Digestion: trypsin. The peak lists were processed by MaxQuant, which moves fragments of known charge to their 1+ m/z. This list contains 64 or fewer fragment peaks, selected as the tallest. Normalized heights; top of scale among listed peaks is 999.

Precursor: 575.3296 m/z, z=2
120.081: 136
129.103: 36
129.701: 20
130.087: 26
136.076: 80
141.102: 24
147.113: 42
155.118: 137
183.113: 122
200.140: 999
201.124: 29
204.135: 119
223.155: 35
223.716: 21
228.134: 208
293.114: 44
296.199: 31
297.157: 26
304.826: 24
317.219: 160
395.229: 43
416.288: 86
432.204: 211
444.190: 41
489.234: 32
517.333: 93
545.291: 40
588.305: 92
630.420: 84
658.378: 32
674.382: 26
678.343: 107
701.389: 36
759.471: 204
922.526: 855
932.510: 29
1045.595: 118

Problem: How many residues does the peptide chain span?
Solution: Number of residues: 10.

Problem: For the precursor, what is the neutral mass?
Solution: A neutral mass of 1148.645 Da follows from (m/z − 1.00728) × 2.

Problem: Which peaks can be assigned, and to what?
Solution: {"y1": 147.113, "y2": 204.135, "y3": 317.219, "y4": 416.288, "y5": 517.333, "y6": 630.420, "y8": 922.526, "b2": 228.134, "y1-H2O": 129.103, "y1-NH3": 130.087, "a2": 200.140, "internal TV-H2O": 183.113, "internal TV": 201.124, "internal YE": 293.114, "Imm-Y": 136.076}

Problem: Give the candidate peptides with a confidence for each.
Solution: NIYELTVLGK [secure]

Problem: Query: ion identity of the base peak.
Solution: That peak, m/z 200.140, is a2: the first 2 residues (NI), charge 1+, minus CO.

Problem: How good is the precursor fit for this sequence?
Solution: The calculated m/z comes out at 575.3293, for an error of +0.5 ppm.

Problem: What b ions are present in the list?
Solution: b2.

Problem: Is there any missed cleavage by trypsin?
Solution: None were missed.